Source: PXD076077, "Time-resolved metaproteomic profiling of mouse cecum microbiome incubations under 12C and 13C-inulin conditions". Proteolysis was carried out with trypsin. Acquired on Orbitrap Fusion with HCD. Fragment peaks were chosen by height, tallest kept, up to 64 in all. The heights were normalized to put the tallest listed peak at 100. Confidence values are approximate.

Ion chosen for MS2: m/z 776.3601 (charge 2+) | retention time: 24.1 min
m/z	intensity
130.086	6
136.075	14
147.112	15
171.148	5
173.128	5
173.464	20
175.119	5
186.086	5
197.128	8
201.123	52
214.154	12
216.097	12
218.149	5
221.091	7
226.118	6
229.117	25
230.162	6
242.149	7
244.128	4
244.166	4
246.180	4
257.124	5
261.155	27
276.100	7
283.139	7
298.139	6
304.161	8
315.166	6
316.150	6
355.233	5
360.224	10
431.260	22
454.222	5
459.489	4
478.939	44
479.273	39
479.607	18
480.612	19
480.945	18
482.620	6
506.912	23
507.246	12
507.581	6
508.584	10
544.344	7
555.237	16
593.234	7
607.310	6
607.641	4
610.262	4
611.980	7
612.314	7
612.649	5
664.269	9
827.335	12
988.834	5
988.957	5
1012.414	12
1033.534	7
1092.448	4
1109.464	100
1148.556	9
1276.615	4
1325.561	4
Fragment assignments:
147.112 y(1)
261.155 y(2)
360.224 y(3)
431.260 y(4)
544.344 y(5)
1033.534 y(9)
1148.556 y(10)
1276.615 y(11)
276.100 b(3)
130.086 y(1)-NH3
244.128 y(2)-NH3
Peptide call: AGM(ox)QDSEC(cam)IIAVNK
Conf.: 99%
PTMs: oxidation on M3 and carbamidomethylation on C8
Theoretical neutral mass: 1550.7069 Da
Matched intensity: 15%
Backbone bonds with an ion: 8 of 13
Likely co-fragmented peptide: DLSQPGQYAC(cam)EER, 2+, precursor 776.84. Ions: y(1) 175.119, b(2) 229.117, y(2) 304.161, b(3) 316.150, y(4) 593.234, y(5) 664.269, y(6) 827.335, y(8) 1012.414, y(9) 1109.464